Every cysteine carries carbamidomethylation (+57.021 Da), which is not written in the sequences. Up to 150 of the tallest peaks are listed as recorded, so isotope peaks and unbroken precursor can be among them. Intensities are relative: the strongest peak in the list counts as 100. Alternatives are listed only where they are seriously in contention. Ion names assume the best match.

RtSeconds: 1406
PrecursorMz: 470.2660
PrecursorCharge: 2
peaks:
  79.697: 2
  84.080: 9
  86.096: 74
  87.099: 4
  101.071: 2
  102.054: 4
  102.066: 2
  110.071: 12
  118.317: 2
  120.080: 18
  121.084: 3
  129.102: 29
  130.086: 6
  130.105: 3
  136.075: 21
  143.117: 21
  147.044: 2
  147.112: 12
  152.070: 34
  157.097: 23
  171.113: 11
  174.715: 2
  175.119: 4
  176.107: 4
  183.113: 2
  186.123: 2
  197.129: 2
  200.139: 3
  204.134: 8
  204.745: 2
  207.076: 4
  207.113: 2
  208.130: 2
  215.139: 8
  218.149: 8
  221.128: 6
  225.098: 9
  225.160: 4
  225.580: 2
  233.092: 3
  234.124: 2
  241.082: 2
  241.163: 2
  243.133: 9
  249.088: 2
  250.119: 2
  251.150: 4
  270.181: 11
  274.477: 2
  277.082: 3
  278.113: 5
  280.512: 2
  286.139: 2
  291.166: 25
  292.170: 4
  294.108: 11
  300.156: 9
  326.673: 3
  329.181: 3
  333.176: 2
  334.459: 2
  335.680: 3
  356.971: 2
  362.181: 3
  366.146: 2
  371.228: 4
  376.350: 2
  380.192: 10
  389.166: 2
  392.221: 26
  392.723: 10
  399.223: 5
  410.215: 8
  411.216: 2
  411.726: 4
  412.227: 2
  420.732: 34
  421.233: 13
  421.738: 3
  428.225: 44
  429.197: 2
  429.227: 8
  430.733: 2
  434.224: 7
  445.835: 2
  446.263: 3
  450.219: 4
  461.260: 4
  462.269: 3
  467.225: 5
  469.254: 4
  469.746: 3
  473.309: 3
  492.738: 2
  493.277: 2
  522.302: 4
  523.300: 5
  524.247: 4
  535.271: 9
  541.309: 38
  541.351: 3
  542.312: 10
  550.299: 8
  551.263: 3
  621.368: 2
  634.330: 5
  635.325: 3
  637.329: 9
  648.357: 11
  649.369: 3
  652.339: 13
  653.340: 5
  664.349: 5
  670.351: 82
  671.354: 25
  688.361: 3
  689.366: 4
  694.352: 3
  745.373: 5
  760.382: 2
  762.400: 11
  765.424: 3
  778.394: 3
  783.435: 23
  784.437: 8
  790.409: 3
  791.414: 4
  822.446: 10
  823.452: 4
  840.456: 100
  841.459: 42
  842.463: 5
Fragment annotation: y1 at 147.112, y2 at 204.134, y3 at 291.166, y4 at 428.225, y5 at 541.309, y6 at 670.351, y6^2+ at 335.680, y7 at 783.435, y7^2+ at 392.221, y8 at 840.456, y8^2+ at 420.732, b2 at 157.097, b3 at 270.181, b4 at 399.223, b6 at 649.369, y1-NH3 at 130.086, y2-H2O at 186.123, y4-H2O at 410.215, y5-H2O at 523.300, y6-H2O at 652.339, y6-H2O^2+ at 326.673, y7-H2O at 765.424, y8-H2O at 822.446, y8-H2O^2+ at 411.726, a2 at 129.102, a4 at 371.228, a6 at 621.368, p-H2O^2+ at 461.260, GI-CO internal at 143.117, GI internal at 171.113, IE-CO internal at 215.139, HS internal at 225.098, IE internal at 243.133, IH internal at 251.150, GIE internal at 300.156, EIH-H2O internal at 362.181, EIH internal at 380.192, EIHS internal at 467.225, IEIH internal at 493.277, imm(K-NH3) at 84.080, imm(L/I) at 86.096, imm(E) at 102.054, imm(H) at 110.071, imm(L/I) isotope at 87.099, a2 isotope at 130.105, y3 isotope at 292.170, y7^2+ isotope at 392.723, y4-H2O isotope at 411.216, y8-H2O^2+ isotope at 412.227, y8^2+ isotope at 421.233, y8^2+ 2nd isotope at 421.738, y4 isotope at 429.227, y5 isotope at 542.312, y6-H2O isotope at 653.340, y6 isotope at 671.354, y7 isotope at 784.437, y8-H2O isotope at 823.452, y8 isotope at 841.459, y8 2nd isotope at 842.463
First choice: VGIEIHSGK (99%)
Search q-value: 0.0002 | Termini: one end was not made by the enzyme

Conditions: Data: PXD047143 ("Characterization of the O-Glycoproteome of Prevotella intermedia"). The sample originates from Prevotella intermedia ATCC 25611 = DSM 20706. Conditions of this sample: strain: ATCC 25611. The proteins had been digested by trypsin. Instrument | Orbitrap Fusion Lumos.